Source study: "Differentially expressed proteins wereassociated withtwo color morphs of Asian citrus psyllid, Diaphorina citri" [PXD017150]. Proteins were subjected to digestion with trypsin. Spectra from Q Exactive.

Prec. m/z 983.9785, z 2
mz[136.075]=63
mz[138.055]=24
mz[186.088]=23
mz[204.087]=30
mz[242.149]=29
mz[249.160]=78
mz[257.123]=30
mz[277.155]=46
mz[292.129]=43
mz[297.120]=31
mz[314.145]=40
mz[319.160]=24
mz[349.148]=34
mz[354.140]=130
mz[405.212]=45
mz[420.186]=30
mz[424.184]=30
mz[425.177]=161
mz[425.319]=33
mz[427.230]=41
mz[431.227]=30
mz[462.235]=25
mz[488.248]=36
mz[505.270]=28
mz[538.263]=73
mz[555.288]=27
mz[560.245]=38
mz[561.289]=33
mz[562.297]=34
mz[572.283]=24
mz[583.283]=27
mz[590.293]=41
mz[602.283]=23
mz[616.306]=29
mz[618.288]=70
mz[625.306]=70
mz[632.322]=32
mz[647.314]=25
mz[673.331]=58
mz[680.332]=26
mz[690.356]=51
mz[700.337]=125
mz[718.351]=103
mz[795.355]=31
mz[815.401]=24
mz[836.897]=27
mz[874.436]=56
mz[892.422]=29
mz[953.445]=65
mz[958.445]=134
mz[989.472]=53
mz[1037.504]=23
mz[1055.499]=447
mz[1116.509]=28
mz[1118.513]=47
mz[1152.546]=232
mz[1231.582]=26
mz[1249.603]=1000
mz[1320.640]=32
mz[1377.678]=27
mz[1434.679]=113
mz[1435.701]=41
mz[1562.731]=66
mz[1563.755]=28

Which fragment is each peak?
y5 561.289, y6 +A 632.322, y10 958.445, y11 +P 1055.499, y12 +P 1152.546, y13 +P 1249.603, y13++ 625.306, y14 +A 1320.640, y15 +G 1377.678, y16 +G 1434.679, y18 +GA 1562.731, b2 +LY 277.155, b3 +Q 405.212, b4 +G 462.235, b6 +AG 590.293, b7 +G 647.314, b8 +A 718.351, b9 +P 815.401, y13-H2O 1231.582, y13-H2O++ 616.306, y15-H2O++ 680.332, y19-H2O++ 836.897, b6-H2O 572.283, b8-H2O 700.337, a2 249.160, a6 562.297, a8 690.356, int(QG) 186.088, int(QGA) 257.123, int(YQ) 292.129, int(QGAG) 314.145, int(YQG) 349.148, int(YQGA) 420.186, int(PPGGD) 424.184, Y immonium 136.075

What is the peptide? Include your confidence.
{"LYQGAGGAPPPPGGDAGKDEL": "very high"}

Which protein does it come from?
LOW QUALITY PROTEIN: endoplasmic reticulum chaperone BiP-like (LOC103513817, A0A1S3D8X3), residues 642 to 662.

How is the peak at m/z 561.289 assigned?
m/z 561.289: y5, the last 5 residues (GKDEL), charge 1+.